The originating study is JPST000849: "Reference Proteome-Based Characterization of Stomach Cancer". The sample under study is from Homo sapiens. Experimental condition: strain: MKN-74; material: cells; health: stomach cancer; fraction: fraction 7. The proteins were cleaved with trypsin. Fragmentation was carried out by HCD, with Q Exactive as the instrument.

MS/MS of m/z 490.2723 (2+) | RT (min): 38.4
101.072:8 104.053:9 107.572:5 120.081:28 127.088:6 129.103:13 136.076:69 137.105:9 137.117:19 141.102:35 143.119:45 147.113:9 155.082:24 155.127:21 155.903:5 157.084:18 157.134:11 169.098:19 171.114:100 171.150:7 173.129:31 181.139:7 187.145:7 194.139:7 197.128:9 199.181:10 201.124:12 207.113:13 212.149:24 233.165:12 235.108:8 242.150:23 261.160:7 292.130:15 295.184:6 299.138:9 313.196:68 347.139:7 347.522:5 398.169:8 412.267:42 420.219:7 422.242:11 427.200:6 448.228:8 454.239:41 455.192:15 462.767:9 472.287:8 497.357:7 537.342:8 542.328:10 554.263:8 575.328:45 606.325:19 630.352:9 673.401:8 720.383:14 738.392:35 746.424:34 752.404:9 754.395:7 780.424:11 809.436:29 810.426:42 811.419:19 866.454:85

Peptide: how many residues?
The peptide has 9 residues.

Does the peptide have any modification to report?
Yes, list a heavy SILAC label on K9.

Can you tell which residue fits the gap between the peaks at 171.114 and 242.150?
A difference of 71.036 is observed; it matches alanine (A), residue mass 71.037.

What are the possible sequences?
LGAYYVTGK(+8)
Assignment confidence: secure
Other possibilities: -

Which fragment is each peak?
b2+ (171.114), y8+ (866.454), imm Y (136.076), y3+ (313.196), a2+ (143.119), y5+ (575.328), y4+ (412.267), y6+ (738.392), int VT-CO (173.129), y7+ (809.436), y2+ (212.149), b3+ (242.150), y1+ (155.127), y1-H2O+ (137.117), int GAYY (455.192), int GAY (292.130), y6-H2O+ (720.383), int AY-CO (207.113), int VT (201.124), int AYY (398.169), int AY (235.108), y2-H2O+ (194.139), y3-H2O+ (295.184)

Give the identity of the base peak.
At m/z 171.114: b2+, corresponding to the first 2 residues (LG), charge 1+.

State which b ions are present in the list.
b2 and b3.